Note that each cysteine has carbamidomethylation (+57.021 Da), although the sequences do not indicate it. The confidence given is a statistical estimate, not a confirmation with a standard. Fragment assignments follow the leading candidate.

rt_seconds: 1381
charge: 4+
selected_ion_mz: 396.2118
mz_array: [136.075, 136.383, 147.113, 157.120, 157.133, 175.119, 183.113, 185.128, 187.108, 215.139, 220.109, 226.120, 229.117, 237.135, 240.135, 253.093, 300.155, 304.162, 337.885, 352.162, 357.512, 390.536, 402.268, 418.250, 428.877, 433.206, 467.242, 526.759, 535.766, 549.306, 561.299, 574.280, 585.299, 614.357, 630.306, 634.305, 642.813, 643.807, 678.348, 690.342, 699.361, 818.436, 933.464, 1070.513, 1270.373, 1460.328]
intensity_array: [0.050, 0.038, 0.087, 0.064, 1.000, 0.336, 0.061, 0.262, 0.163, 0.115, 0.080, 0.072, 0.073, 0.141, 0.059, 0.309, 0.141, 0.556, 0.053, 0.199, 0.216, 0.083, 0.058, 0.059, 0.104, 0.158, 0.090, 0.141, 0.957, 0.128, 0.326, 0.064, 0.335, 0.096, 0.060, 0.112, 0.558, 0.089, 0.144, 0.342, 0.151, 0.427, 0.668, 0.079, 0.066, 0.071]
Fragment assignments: 175.119 [y(1)+] | 304.162 [y(2)+] | 433.206 [y(3)+] | 561.299 [y(4)+] | 690.342 [y(5)+] | 818.436 [y(6)+] | 933.464 [y(7)+] | 1070.513 [y(8)+] | 535.766 [y(8)++] | 357.512 [y(8)+++] | 585.299 [y(9)++] | 390.536 [y(9)+++] | 642.813 [y(10)++] | 428.877 [y(10)+++] | 699.361 [y(11)++] | 185.128 [b(2)+] | 526.759 [y(8)-H2O++] | 634.305 [y(10)-NH3++] | 157.133 [a(2)+] | 229.117 [int. LD] | 237.135 [int. VH] | 253.093 [int. HD] | 300.155 [int. ALD] | 352.162 [int. DVH]
Interpretation: LALDVHDKEKEER
P(correct): 99%
Modifications: none
Chemical formula: C67H112N20O24
Calculated monoisotopic mass: 1580.8158 Da
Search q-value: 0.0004

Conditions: Digested with trypsin. The instrument used was Orbitrap Fusion Lumos.